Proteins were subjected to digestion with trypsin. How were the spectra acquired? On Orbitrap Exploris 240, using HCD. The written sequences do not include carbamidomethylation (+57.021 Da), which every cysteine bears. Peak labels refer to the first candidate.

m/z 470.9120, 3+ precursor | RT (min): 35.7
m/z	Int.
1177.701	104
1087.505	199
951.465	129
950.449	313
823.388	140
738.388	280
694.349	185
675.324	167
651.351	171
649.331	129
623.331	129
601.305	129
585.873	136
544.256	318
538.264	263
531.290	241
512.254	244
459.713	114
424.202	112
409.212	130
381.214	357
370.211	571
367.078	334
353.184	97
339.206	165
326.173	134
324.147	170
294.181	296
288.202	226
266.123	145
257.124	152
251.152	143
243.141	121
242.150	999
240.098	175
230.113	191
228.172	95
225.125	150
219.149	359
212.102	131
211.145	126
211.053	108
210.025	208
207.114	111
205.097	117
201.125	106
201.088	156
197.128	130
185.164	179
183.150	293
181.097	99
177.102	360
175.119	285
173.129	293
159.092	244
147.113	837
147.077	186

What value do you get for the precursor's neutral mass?
1409.714 Da; that is (m/z − 1.00728) times 3.

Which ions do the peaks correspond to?
147.113 y1
183.150 a2
211.145 b2
294.181 y2
381.214 y3
512.254 y4
544.256 y8++
623.331 PLHQF internal
649.331 y10++
675.324 y5
950.449 y7
1087.505 y8

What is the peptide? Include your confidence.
{"LPLHQFYMSFK": "near certain, 99%"}

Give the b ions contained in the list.
b2.

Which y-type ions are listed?
y1, y2, y3, y4, y5, y7, y8 and y10.